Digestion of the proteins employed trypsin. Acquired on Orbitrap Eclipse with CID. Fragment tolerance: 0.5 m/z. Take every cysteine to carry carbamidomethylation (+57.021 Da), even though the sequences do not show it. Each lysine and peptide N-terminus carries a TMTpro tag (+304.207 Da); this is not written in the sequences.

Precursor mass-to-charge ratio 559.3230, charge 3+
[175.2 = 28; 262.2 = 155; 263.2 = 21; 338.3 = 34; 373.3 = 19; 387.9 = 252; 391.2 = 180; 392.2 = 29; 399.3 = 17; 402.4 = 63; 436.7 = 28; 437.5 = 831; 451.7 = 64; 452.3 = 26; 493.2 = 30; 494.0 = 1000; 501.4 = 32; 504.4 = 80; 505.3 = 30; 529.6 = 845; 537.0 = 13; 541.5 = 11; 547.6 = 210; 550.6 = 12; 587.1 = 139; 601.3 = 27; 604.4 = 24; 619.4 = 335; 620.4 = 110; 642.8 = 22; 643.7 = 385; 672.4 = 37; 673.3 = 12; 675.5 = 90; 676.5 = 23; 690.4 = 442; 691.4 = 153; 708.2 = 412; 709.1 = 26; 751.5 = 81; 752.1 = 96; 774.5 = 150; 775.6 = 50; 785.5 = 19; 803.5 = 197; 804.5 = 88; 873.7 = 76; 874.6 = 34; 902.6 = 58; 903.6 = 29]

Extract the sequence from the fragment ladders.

Precursor m/z 559.3230 at 3+ works out to 1674.947 Da neutral mass.

y series, C-terminal end first, starting from the mass of water plus a proton (19.018):
y1 175.2: +156.2 = R
y2 262.2: +87.0 = S
y3 391.2: +129.0 = E
y4 504.4: +113.2 = L/I
y5 619.4: +115.0 = D
y6 690.4: +71.0 = A
y7 803.5: +113.1 = L/I
y8 902.6: +99.1 = V
Subtract the last y ion from the whole peptide (MH+): 773.4 = an open gap

From the N-terminus, the b series, with one proton (1.007) as its origin:
b(n) 604.4: +603.4 = a gap that could be L/I + W, after taking off the terminal +304.21
b(n) 675.5: +71.1 = A
b(n) 774.5: +99.0 = V
b(n) 873.7: +99.2 = V

Reading, N- to C-terminus: [603.4 Da]AVVLADLESR (unresolved stretches are given as masses). I and L are not distinguished.

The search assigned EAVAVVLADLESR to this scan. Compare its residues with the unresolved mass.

603.4: [TMTpro]-EAV, 603.355 by calculation
Calculated mass 1674.948 Da; observed 1674.947 Da.

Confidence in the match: 0.99
Peak labels: 494.0 is b7^2 | 529.6 is b8^2 | 437.5 is b6^2 | 690.4 is y6 | 708.2 is b11^2 | 643.7 is b10^2 | 619.4 is y5 | 387.9 is b5^2 | 803.5 is y7 | 391.2 is y3 | 262.2 is y2 | 691.4 is y6+i | 774.5 is b5 | 587.1 is b9^2 | 620.4 is y5+i | 675.5 is b4 | 804.5 is y7+i | 751.5 is b12^2 | 504.4 is y4 | 873.7 is b6 | 451.7 is y8^2 | 402.4 is y7^2 | 902.6 is y8 | 775.6 is b5+i | 672.4 is y6-H2O | 874.6 is b6+i | 501.4 is y9^2 | 903.6 is y8+i | 392.2 is y3+i | 175.2 is y1 | 601.3 is y5-H2O | 604.4 is b3 | 676.5 is b4+i | 673.3 is y6-H2O+i